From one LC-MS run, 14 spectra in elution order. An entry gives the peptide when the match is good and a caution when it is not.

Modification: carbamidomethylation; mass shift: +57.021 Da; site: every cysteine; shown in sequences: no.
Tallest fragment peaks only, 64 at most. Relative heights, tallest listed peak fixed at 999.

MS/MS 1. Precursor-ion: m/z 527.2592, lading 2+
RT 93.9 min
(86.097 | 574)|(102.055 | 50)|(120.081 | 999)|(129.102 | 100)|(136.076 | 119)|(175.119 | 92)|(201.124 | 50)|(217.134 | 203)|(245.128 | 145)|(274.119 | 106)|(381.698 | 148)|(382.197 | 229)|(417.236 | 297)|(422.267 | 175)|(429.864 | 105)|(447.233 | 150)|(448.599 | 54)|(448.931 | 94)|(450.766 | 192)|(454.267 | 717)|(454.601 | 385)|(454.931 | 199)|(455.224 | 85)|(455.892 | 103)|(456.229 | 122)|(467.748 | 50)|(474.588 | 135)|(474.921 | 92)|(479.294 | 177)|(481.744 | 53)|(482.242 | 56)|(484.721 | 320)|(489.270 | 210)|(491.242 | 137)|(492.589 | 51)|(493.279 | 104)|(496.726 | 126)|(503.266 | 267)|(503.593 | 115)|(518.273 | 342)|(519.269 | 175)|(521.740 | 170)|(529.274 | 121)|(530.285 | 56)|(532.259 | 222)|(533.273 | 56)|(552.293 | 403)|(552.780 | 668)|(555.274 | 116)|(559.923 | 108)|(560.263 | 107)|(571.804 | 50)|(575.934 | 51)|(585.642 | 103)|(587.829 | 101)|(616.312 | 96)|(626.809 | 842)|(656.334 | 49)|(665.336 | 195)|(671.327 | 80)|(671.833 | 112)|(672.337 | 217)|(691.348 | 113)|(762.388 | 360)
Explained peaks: Imm-F 120.081, y1+ 175.119, b3-H2O+ 274.119, y7++ 381.698, y4+ 447.233, y5+ 518.273, y6+ 665.336, y7+ 762.388
Matches:
  GSFPFAANSR, 99%
Modifications: none; Precursor mass error: -0.1 ppm; Share of listed intensity explained: 19%

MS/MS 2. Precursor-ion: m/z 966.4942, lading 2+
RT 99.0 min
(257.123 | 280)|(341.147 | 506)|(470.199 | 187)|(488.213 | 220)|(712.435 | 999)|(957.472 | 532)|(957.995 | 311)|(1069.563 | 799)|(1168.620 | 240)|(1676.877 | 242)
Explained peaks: b2+ 257.123, b3-NH3+ 341.147, b4-NH3+ 488.213, y6+ 712.435, prec-H2O++ 957.472, prec-NH3++ 957.995, y9+ 1069.563, y10+ 1168.620
Matches:
  QQTFSTAVDNQPQVQIK, 90%
Modifications: none; Precursor mass error: -0.5 ppm; Share of listed intensity explained: 90%

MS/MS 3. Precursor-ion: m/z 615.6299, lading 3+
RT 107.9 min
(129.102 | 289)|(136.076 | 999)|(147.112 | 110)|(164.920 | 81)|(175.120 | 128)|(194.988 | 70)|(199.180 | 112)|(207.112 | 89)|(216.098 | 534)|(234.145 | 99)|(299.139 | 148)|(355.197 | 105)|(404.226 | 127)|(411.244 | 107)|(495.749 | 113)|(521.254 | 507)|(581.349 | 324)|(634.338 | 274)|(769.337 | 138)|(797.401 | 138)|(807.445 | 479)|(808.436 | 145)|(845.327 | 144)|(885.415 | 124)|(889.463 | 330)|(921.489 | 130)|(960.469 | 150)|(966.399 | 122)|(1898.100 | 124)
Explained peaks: y1-H2O+ 129.102, Imm-Y 136.076, y1+ 147.112, y2+ 234.145, y5+ 521.254, y6+ 634.338, y7+ 797.401, b8+ 885.415, y8+ 960.469
Matches:
  MDDKQPGIYYITGESK, 90%
Modifications: none; Precursor mass error: +0.9 ppm; Share of listed intensity explained: 43%

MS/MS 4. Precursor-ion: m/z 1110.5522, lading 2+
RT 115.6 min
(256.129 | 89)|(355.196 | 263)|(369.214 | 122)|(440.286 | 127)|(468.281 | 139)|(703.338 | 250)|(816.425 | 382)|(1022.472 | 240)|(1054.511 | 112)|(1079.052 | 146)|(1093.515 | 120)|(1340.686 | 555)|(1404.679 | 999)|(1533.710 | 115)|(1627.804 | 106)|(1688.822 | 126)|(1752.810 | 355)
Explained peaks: internal PSA 256.129, internal PSAV 355.196, b4+ 369.214, a5+ 440.286, b5+ 468.281, b8+ 816.425, y9+ 1022.472, y13-CH4SO+ 1340.686, y13+ 1404.679, y16-CH4SO+ 1688.822, y16+ 1752.810
Matches:
  IPSAVGYQPTLATDM(ox)GGLQER, 90%
Modifications: oxidation on M15; Precursor mass error: +0.3 ppm; Share of listed intensity explained: 80%

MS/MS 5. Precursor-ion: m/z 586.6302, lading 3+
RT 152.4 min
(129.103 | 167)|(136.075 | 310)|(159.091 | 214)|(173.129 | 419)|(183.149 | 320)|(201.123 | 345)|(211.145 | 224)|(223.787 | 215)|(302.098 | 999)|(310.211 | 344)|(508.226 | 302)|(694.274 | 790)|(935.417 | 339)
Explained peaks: y1-H2O+ 129.103, internal PI-CO 183.149, internal PI 211.145, b3+ 302.098, internal VPI 310.211, y5+ 508.226, y7+ 694.274, y10+ 935.417
Matches:
  DGEVPIVIGLAADSGCGK, 60%

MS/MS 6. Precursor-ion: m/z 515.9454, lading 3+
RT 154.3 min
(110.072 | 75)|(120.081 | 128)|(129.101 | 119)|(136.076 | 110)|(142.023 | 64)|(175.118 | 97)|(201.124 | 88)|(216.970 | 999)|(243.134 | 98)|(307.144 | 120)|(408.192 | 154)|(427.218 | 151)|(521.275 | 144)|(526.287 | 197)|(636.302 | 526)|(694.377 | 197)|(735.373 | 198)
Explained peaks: y1-H2O+ 129.101, y2+ 307.144, y3+ 408.192, internal PTID 427.218, y4+ 521.275, b5+ 526.287, y5+ 636.302, b7-H2O+ 694.377, y6+ 735.373
Matches:
  VPTIDVSVVDLTCK, 90%
Modifications: only the fixed ones; Precursor mass error: +1.5 ppm; Share of listed intensity explained: 52%

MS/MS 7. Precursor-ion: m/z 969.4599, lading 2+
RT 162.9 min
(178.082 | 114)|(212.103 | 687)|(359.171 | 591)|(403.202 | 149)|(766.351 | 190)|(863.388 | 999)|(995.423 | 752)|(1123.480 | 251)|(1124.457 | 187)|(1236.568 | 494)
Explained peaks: internal PN 212.103, internal PNF 359.171, y4+ 403.202, y7+ 766.351, y16++ 863.388, y10+ 995.423, y11+ 1123.480, y12+ 1236.568
Matches:
  VIPNFMLQGGDFTDGNGR, 90%
Modifications: none; Precursor mass error: -2.5 ppm; Share of listed intensity explained: 93%

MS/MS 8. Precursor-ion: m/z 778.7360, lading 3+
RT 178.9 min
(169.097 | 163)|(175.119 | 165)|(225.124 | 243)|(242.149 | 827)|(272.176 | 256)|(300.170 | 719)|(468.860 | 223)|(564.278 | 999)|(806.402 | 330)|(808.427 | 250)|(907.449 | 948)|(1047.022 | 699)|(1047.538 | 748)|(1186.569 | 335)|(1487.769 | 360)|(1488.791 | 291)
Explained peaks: y1+ 175.119, b2-NH3+ 225.124, b2+ 242.149, y4+ 564.278, y6+ 806.402, y7+ 907.449, y17++ 1047.022, y12+ 1487.769
Matches:
  LQSENFKPLEQLTLEPYER, 90%
Modifications: none; Precursor mass error: -1.8 ppm; Share of listed intensity explained: 60%

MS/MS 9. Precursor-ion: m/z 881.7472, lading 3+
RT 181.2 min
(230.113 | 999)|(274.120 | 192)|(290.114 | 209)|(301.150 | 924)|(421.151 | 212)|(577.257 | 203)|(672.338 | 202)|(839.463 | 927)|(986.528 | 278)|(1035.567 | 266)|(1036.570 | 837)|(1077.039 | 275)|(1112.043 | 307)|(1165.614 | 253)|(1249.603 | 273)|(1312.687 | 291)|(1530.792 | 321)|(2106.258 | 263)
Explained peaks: b2+ 274.120, internal M(ox)AA 290.114, b3+ 421.151, y7+ 839.463, y8+ 986.528, y19++ 1112.043
Matches:
  SWM(ox)AAQDQPHENFVFPEEVLPR, 60%

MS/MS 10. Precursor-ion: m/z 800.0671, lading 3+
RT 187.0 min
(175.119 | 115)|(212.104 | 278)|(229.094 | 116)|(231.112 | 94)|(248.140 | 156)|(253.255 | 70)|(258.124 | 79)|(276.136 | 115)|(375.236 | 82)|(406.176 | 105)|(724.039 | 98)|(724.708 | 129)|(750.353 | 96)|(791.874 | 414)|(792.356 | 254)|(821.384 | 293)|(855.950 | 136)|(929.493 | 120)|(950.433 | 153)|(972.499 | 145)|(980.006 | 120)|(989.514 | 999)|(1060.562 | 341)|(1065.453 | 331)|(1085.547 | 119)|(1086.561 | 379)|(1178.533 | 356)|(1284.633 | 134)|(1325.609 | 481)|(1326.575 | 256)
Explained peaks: y1+ 175.119, b3+ 229.094, y20+++ 724.039, y16++ 855.950, y17++ 929.493, y9-NH3+ 972.499, y18++ 980.006, y9+ 989.514, y10+ 1060.562, y20++ 1085.547, y12+ 1284.633
Matches:
  GGNPNTFEAILSHAPGTINGQFR, 90%
Modifications: none; Precursor mass error: -1.3 ppm; Share of listed intensity explained: 37%
Likely co-fragmented peptide: QFFLDEADEMLSR (2+), giving b2+ 276.136, y3+ 375.236, y7+ 821.384, y9+ 1065.453, y10+ 1178.533, y11+ 1325.609

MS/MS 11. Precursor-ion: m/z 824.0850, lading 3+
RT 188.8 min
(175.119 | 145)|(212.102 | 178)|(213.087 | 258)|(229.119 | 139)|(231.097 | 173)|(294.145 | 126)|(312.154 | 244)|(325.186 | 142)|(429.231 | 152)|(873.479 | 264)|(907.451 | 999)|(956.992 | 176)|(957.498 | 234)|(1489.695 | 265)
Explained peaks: y1+ 175.119, internal PN 212.102, b2-H2O+ 213.087, internal VE 229.119, b2+ 231.097, b3-H2O+ 312.154, internal PNI 325.186, b4+ 429.231, y8+ 873.479, y16++ 907.451, y17++ 956.992, y17++ iso1 957.498
Matches:
  ETVVEVPNISWDDIGGLEDVKR, 90%
Modifications: none; Precursor mass error: -2.3 ppm; Share of listed intensity explained: 89%

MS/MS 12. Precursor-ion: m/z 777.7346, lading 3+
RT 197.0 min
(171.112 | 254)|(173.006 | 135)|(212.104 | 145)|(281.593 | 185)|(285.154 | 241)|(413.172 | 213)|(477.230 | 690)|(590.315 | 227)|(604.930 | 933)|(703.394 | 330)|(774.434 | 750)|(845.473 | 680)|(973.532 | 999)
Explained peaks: b2+ 171.112, internal NP 212.104, b3+ 285.154, y5+ 477.230, y6+ 590.315, y7+ 703.394, y8+ 774.434, y9+ 845.473, y10+ 973.532
Matches:
  GINPDEAVAYGATVQAAILSGADK, 90%
Modifications: none; Precursor mass error: +2.8 ppm; Share of listed intensity explained: 75%

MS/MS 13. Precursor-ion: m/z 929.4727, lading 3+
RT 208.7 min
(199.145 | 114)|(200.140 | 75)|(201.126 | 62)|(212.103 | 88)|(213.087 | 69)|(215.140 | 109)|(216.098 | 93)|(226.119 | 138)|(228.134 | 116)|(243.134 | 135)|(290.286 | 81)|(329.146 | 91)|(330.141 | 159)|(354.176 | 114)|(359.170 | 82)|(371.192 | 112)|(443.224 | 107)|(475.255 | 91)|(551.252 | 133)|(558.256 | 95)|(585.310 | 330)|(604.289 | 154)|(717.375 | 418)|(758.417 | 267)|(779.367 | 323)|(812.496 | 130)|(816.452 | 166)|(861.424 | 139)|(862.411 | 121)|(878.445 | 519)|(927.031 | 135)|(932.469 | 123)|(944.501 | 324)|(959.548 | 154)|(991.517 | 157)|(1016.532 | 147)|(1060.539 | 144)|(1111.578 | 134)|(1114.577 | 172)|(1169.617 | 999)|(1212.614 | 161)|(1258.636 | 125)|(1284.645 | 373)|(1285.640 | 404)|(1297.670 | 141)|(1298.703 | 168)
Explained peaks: b2+ 199.145, internal NL-CO 200.140, internal DP 213.087, internal LE-CO 215.140, internal SQ 216.098, internal PQ 226.119, internal NL 228.134, internal LE 243.134, internal EQA 329.146, internal SQN 330.141, internal PQQ 354.176, b4+ 371.192, internal SQNL 443.224, y4+ 475.255, y10++ 585.310, y5+ 604.289, y6+ 717.375, y7+ 816.452, y8+ 944.501, b10+ 1060.539, y10+ 1169.617, b12-NH3+ 1258.636, y11+ 1284.645, y23-H2O++ 1285.640
Matches:
  VVGDLAQFMVSQNLDPQQVLEQAEK, 90%
Modifications: none; Precursor mass error: +0.2 ppm; Share of listed intensity explained: 58%

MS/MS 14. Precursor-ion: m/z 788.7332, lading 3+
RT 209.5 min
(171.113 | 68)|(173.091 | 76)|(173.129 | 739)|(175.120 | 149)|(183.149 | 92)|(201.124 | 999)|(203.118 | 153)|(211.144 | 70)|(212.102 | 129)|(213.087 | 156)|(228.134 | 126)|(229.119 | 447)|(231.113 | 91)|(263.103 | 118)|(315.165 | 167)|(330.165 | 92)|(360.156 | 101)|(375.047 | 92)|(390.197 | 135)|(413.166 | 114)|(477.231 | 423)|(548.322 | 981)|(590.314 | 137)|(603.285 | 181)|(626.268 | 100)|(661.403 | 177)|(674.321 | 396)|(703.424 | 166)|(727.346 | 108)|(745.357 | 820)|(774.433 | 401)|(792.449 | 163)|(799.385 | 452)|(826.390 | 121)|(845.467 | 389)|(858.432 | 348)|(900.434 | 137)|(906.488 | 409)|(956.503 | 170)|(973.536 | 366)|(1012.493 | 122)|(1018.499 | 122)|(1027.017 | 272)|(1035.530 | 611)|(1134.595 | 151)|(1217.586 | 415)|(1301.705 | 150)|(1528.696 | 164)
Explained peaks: y1+ 175.120, a2+ 201.124, b2+ 229.119, b3+ 330.165, internal FPD 360.156, y5+ 603.285, y6+ 674.321, y7-H2O+ 727.346, y7+ 745.357, y8+ 858.432, y11+ 1217.586
Matches:
  DITPLPSIYFPDFIAANQGER, 90%
Modifications: none; Precursor mass error: -0.8 ppm; Share of listed intensity explained: 32%

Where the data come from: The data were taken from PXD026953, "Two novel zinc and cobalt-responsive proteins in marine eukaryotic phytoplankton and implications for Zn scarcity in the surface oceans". The sample: organism: Thalassiosira pseudonana; strain: CCMP1335; material: whole cells; treatment: zinc added (no cobalt); time: log phase; medium: EDTA-buffered trace metal seawater medium. Enzyme: trypsin. These spectra were measured on Q Exactive.